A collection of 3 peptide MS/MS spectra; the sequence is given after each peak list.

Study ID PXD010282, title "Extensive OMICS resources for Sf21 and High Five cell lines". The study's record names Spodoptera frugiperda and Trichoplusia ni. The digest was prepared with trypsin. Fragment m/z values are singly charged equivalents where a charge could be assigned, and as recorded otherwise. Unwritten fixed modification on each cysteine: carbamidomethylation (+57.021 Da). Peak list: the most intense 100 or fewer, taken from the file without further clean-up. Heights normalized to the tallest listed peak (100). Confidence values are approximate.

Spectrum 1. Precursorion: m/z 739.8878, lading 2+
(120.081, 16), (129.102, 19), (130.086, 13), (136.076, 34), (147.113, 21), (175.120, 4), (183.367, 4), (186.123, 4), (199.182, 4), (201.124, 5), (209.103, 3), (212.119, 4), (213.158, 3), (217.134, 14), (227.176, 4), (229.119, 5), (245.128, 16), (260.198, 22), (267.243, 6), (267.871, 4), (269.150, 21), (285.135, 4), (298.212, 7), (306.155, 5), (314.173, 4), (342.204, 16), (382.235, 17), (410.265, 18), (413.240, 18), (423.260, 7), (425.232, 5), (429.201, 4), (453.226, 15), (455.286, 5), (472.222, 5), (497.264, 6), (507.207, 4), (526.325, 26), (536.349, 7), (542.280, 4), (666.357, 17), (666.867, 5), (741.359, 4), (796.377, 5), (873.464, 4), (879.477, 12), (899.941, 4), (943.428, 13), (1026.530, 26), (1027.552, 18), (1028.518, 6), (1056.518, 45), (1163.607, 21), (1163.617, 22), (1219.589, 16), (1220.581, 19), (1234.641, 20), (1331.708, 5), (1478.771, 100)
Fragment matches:
y1: 147.11
y2: 260.20
y3: 423.26
y4: 536.35
y7: 879.48
y8: 1026.53
y9: 1163.61
y10: 1234.64
y11: 1331.71
y11++: 666.36
b2: 245.13
b4: 453.23
b8: 943.43
b8++: 472.22
b9: 1056.52
b10: 1219.59
y1-H2O: 129.10
y1-NH3: 130.09
a2: 217.13
a4: 425.23
a9: 1028.52
p: 1478.77
internal-LD-CO: 201.12
internal-AH: 209.10
internal-LD: 229.12
internal-HF: 285.14
internal-PAH: 306.16
internal-DDLY: 507.21
imm(F): 120.08
imm(Y): 136.08
Possible peptides:
1. FPAHFLDDLYLK - almost certain, 99%
PTMs: none
Calculated mass: 1477.7606 Da
Cleavages seen: 9 of 11
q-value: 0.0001
Observed mass: 1477.761 Da

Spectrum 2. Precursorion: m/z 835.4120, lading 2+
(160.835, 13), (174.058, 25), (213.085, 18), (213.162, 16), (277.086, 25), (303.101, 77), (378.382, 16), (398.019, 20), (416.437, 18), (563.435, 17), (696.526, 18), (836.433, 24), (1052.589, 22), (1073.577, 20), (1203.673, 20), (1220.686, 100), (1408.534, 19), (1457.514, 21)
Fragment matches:
y9: 1052.59
y11: 1220.69
b1: 174.06
b2: 303.10
y11-NH3: 1203.67
internal-EM[Oxidation]: 277.09
Possible peptides:
1. [Acetyl]-MEM[Oxidation]PANTIYSLITK - highly likely, 90%
PTMs: acetylation on the N-terminus and oxidation on M3
Calculated mass: 1668.8103 Da
Cleavages seen: 4 of 13
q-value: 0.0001
Organism: Trichoplusia ni
Observed mass: 1668.809 Da

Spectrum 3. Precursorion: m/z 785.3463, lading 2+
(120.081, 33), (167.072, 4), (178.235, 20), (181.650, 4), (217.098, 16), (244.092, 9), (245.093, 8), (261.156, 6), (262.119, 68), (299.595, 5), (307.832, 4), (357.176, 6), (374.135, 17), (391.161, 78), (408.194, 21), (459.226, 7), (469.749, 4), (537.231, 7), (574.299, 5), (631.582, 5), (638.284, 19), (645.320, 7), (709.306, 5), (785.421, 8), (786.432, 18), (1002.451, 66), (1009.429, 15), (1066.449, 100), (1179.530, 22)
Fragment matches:
y2: 261.16
y3: 408.19
y4: 537.23
y5: 638.28
y9: 1009.43
y10: 1066.45
y11: 1179.53
b2: 262.12
b3: 391.16
y6-CH4SO: 645.32
y10-CH4SO: 1002.45
b3-NH3: 374.14
internal-NE: 244.09
internal-NEI: 357.18
imm(F): 120.08
Possible peptides:
1. FNEIGGDQATEM[Oxidation]NK - almost certain, 99%
PTMs: oxidation on M12
Calculated mass: 1568.6777 Da
Cleavages seen: 8 of 13
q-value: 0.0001
Organism: Trichoplusia ni
Observed mass: 1568.678 Da